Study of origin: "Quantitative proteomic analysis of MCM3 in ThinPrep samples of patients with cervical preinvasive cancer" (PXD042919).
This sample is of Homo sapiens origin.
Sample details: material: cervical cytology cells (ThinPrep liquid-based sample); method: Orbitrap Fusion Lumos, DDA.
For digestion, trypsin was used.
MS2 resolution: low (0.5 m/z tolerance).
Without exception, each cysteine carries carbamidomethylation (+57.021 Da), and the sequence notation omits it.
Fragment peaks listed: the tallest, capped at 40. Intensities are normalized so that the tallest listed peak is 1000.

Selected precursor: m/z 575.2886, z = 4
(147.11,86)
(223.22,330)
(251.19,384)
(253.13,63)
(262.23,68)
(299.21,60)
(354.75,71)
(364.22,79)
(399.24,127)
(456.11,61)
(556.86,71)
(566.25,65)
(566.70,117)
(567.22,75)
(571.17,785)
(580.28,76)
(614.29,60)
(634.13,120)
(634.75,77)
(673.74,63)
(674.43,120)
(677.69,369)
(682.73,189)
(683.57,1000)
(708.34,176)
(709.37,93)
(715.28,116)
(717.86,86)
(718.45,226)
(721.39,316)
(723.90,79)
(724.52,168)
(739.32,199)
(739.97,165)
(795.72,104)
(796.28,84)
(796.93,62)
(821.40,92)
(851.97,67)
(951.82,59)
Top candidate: HLGGSQQLLHN(deam)KQEGRDHDK
Estimated confidence: good, 85%
Alternatives: HLGGSQQLLHNKQ(deam)EGRDHDK, speculative, 15%
The fragments leave the site open.
Precursor error: -0.4 ppm; Backbone bonds with an ion: 11 of 19; Protein match: Semenogelin-1 (SEMG1, P04279); Organism: Homo sapiens
Fragment ions for the first candidate: y1 = 147.11 | a2 = 223.22 | b2 = 251.19 | y2 = 262.23 | b7²⁺ = 354.75 | y6²⁺ = 364.22 | y3 = 399.24 | y9²⁺ = 556.86 | precursor-H2O⁴⁺ = 571.17 | b6 = 580.28 | y10²⁺ = 614.29 | b17³⁺ = 634.13 | y11²⁺ = 682.73 | y18³⁺ = 683.57 | b7 = 708.34 | y19³⁺ or b13²⁺ = 721.39 | y12²⁺ = 739.32 | y13²⁺ = 795.72 | b8 = 821.40